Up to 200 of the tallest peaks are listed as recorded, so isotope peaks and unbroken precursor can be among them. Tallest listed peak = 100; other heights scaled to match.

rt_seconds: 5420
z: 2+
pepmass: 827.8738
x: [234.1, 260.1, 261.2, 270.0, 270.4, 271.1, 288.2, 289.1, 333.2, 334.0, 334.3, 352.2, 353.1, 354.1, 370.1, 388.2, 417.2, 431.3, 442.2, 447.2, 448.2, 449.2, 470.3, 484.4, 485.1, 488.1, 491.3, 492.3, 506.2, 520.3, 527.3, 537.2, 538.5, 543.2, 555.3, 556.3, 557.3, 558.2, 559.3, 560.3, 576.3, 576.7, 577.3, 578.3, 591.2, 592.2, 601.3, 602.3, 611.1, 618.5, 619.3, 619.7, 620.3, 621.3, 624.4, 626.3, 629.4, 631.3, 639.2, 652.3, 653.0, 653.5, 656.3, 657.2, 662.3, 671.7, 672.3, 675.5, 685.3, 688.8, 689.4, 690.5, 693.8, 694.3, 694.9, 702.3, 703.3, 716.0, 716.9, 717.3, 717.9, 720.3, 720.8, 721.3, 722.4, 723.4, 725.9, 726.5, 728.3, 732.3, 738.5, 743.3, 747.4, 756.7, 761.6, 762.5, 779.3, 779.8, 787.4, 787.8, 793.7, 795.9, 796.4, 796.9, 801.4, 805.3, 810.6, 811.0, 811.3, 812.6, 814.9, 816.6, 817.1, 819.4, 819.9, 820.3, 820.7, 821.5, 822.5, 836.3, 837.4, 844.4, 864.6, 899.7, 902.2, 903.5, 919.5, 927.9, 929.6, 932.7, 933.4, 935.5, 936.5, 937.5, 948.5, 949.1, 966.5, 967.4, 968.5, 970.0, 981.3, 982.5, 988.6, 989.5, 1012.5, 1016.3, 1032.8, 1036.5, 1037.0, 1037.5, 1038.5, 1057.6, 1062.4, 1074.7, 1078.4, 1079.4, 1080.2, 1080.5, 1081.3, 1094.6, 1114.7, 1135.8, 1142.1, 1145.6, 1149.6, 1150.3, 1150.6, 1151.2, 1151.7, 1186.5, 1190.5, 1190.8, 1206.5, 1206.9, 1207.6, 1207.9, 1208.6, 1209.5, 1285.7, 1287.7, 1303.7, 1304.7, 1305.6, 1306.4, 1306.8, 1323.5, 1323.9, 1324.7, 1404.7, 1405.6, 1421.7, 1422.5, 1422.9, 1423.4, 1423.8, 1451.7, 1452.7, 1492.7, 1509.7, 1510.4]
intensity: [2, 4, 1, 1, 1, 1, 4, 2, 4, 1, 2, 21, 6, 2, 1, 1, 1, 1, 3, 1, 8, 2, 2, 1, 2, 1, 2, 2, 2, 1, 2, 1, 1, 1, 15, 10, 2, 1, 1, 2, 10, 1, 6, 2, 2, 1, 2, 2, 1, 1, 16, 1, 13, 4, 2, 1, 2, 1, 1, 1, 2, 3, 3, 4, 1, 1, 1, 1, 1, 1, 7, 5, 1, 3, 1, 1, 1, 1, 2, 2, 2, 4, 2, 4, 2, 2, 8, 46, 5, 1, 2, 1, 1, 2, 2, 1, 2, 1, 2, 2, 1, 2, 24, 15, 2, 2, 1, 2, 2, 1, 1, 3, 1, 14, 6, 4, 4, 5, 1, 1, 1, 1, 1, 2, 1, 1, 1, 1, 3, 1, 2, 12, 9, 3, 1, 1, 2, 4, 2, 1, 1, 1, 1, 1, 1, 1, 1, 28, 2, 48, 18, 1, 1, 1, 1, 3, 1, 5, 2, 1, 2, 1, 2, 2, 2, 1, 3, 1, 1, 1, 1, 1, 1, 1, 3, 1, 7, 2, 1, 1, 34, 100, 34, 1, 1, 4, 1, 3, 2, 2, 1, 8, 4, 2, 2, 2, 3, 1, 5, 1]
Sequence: GM(+15.99)M(+15.99)PGITDMLQDVSK (99%)
Modifications: oxidation on M2 and oxidation on M3
Calculated monoisotopic mass: 1653.7412 Da
Precursor error: -4.9 ppm
Intensity explained: 36%
Cleavages seen: 9 of 14
Protein match: ferredoxin--NADP(+) reductase (AB1Y20_018307, A0AB34JQG2)
Location: 322-336
Taxon: Prymnesium parvum
Neutral mass: 1653.733 Da
Order not fixed by the main ion series: G1-M2, P4-G5, D8-M9, V13-K15
Fragment annotation: 333.2 = y3, 352.2 = b3, 353.1 = b3 13C, 448.2 = y4, 576.3 = y5, 619.3 = b6, 689.4 = y6, 720.3 = b7, 725.9 = y13 2+, 935.5 = y8, 1036.5 = y9, 1079.4 = b10, 1080.2 = b10 13C, 1149.6 = y10, 1207.6 = b11, 1303.7 = y12, 1304.7 = b12-H2O, 1305.6 = b12-H2O 13C

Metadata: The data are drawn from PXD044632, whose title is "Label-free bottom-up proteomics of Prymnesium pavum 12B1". The material is from Prymnesium parvum. Sample conditions: strain: 12B1; material: lyophilized cell pellet; extract: tryptic peptides (urea/SDS lysate). The protease used was trypsin. Fragment spectra were generated by CID and measured on Orbitrap Fusion. Fragment m/z values are accurate only to about 0.5.